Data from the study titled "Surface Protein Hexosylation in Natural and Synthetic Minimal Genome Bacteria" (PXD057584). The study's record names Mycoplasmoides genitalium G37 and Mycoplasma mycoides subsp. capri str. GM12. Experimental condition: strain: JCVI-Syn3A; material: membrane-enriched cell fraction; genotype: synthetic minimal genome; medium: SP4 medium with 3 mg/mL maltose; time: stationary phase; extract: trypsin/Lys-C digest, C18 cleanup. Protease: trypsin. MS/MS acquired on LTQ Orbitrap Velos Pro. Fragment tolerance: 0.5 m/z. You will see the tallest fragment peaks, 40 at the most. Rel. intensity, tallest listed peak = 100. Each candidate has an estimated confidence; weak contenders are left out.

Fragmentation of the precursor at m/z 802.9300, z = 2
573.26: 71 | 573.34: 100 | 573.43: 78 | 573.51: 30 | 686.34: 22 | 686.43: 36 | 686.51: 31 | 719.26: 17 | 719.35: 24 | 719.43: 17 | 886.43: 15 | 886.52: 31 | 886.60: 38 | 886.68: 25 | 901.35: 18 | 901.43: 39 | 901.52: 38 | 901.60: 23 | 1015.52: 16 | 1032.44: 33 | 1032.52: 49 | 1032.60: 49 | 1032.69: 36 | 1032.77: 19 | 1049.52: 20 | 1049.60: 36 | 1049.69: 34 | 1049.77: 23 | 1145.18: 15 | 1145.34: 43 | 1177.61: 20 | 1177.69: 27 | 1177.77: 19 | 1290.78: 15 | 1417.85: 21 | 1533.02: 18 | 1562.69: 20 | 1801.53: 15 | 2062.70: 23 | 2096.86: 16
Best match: (+57.02)-AGEIQYSLLPSLEK
Confidence: 20%
Close rivals: AGE(+57.02)IQYSLLPSLEK, 15%
These differ only in where the modification sits.
Interpreted peaks for the first candidate:
573.34: y5
1032.52: b9
901.43: b8-H2O
886.60: y8
1049.60: y9
686.43: y6
1177.69: y10
719.35: b6
1015.52: b9-NH3
1290.78: y11